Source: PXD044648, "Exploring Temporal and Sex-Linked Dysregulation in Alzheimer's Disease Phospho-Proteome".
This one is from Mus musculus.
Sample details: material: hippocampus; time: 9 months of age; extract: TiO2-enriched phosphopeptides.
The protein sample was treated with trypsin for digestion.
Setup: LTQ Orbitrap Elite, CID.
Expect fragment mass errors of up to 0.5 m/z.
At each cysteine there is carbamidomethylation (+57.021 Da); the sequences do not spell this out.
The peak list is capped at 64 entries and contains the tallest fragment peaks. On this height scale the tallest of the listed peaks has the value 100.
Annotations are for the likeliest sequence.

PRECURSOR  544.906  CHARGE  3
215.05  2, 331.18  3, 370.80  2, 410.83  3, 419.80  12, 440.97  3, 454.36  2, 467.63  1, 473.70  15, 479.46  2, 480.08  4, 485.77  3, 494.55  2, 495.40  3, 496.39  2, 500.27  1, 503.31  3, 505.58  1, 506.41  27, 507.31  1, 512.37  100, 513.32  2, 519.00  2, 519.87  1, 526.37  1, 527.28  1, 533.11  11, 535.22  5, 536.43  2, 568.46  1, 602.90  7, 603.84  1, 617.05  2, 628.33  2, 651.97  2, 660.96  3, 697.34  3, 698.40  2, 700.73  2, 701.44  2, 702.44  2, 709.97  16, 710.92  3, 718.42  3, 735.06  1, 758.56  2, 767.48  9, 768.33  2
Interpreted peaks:
m/z 331.18: y3 +PSK
m/z 419.80: y7(2+)
m/z 503.31: y8(2+) +S[+79.9663]
m/z 709.97: y12(2+)
m/z 473.70: y12(3+)
m/z 767.48: y13(2+) +D
m/z 628.33: b6
m/z 370.80: y7-H3PO4(2+)
m/z 660.96: y12-H3PO4(2+)
m/z 718.42: y13-H3PO4(2+)
m/z 697.34: b7-H3PO4
m/z 602.90: b11-H3PO4(2+)
m/z 512.37: precursor-H3PO4(3+)
m/z 698.40: b7-H3PO4 isotope
What it could be:
  VDGKLDS[+79.9663]PSRS[+79.9663]PSK, favoured, 75%
  VDGKLDS[+79.9663]PS[+79.9663]RSPSK, outside chance, 15%
Species: Mus musculus
Neutral mass: 1631.696 Da